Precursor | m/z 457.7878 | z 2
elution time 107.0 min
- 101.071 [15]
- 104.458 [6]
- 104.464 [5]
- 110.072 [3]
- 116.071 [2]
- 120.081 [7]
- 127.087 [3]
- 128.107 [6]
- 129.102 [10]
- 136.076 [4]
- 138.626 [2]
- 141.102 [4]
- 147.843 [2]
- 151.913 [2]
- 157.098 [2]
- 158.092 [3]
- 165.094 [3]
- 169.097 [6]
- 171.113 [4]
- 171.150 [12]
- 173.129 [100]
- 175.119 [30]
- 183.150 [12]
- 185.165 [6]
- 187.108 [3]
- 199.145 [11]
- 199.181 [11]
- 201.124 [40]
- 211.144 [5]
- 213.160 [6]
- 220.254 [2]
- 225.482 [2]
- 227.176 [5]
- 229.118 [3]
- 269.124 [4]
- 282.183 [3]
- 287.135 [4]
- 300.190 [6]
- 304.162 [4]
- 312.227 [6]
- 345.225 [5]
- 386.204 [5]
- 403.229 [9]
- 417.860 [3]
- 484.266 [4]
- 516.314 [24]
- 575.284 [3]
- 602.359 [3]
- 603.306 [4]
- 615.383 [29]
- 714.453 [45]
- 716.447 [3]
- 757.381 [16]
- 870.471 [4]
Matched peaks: a2 = 173.129 | y6 = 714.453 | b2 = 201.124 | y1 = 175.119 | y5 = 615.383 | y4 = 516.314 | internal VV-CO = 171.150 | internal VV = 199.145 | y3 = 403.229 | internal VL-CO = 185.165 | b3 = 300.190 | internal VL = 213.160 | internal VVL = 312.227 | y3-NH3 = 386.204 | y2 = 304.162 | y2-NH3 = 287.135 | internal VE = 229.118 | y1-NH3 = 158.092 | b3-H2O = 282.183
Peptide call: TVVVLVER (secure, 99%)
Modified residues: none; Chemical formula: C41H75N11O12; Error: +1.5 ppm; Share of listed intensity explained: 66%; Bonds covered: 6 of 7; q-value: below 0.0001; From protein: Small ribosomal subunit protein uS17 (rpsQ, Q7WRB6); Protein positions: 28-35; Stretches of unproven order: T1-V2

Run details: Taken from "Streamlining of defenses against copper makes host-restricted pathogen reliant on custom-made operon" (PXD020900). Species sampled: Bordetella bronchiseptica. Recorded for this sample: material: cells; medium: Stainer-Scholte medium. Digestion: trypsin. The instrument in this experiment was Q Exactive.